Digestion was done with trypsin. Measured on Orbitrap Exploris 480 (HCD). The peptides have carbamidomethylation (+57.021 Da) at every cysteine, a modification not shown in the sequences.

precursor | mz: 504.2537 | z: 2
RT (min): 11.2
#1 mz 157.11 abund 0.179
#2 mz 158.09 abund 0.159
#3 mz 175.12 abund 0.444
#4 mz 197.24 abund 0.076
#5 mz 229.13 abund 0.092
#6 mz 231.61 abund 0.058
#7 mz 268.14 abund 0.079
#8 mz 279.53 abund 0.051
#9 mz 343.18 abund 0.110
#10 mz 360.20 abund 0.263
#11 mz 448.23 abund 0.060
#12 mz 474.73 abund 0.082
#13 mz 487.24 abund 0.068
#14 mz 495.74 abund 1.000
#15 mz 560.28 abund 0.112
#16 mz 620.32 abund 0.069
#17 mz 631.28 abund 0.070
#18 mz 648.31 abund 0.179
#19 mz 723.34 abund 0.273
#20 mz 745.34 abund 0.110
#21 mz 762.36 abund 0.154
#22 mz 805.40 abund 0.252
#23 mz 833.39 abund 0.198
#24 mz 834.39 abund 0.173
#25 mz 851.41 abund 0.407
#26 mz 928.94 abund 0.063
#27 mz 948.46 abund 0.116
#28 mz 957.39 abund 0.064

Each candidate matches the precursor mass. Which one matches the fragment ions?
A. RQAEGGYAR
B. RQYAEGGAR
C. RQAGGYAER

Select B (RQYAEGGAR).

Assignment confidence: 0.99
Peaks accounted for: y1-H2O at 157.11, y1-NH3 at 158.09, y1 at 175.12, y2-NH3 at 229.13, b2-NH3 at 268.14, y4-NH3 at 343.18, y4 at 360.20, b3 at 448.23, precursor-NH3++ at 495.74, y6 at 560.28, a5 at 620.32, b5-NH3 at 631.28, b5 at 648.31, y7 at 723.34, b7-NH3 at 745.34, b7 at 762.36, a8 at 805.40, b8 at 833.39, y8-NH3 at 834.39, y8 at 851.41